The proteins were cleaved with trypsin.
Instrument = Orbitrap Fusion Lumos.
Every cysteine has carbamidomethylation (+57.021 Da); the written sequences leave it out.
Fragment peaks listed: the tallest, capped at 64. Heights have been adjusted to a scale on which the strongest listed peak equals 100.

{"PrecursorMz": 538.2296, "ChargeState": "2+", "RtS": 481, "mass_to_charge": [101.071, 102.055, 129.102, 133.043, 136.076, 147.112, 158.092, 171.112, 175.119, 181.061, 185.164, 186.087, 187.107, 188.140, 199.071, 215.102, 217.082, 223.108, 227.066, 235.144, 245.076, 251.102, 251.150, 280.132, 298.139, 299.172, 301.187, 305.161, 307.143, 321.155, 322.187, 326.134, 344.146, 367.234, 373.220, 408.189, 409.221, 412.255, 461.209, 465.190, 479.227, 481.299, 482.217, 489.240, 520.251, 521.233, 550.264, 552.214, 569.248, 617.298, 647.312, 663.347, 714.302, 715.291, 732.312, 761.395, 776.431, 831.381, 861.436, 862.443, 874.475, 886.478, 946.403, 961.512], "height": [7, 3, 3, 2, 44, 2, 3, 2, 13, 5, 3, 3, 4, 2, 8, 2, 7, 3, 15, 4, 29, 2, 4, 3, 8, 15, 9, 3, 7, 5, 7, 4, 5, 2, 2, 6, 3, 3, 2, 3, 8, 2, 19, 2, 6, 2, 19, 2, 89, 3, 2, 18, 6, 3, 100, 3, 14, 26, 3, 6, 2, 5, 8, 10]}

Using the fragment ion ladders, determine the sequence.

Taking the precursor at m/z 538.2296 with its charge of 2+, we get a neutral mass of 1074.445 Da.

Reading the y ions from the C-terminus, with water plus a proton (19.018) as the start:
y1 175.119: +156.101 = R
y2 322.187: +147.068 = F
y3 482.217: +160.030 = C(+57.02)
y4 569.248: +87.031 = S
y5 732.312: +163.064 = Y
y6 831.381: +99.069 = V
y7 946.403: +115.022 = D
Delta (MH+ - last y): 129.05 = E

With a proton (1.007) as the starting point, the b ladder from the N-terminus reads:
b2 245.076: +244.069 = a gap consistent with D + E, or M(+15.99) + P
b3 344.146: +99.070 = V

With a calculated mass of 1074.444 Da, EDVYSCFR is the matched peptide.

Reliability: confident
Fragment annotation:
  732.312 y5
  569.248 y4
  136.076 imm. Y
  245.076 b2
  831.381 y6
  482.217 y3
  227.066 b2-18
  175.119 y1
  946.403 y7
  217.082 a2
  322.187 y2
  714.302 y5-18
  344.146 b3
  326.134 b3-18
  187.107 int DV-28
  305.161 y2-17
  715.291 y5-17
  465.190 y3-17
  102.055 a1
  223.108 int YS-28
  158.092 y1-17
  251.102 int YS
  215.102 int DV
  133.043 imm. C(cam)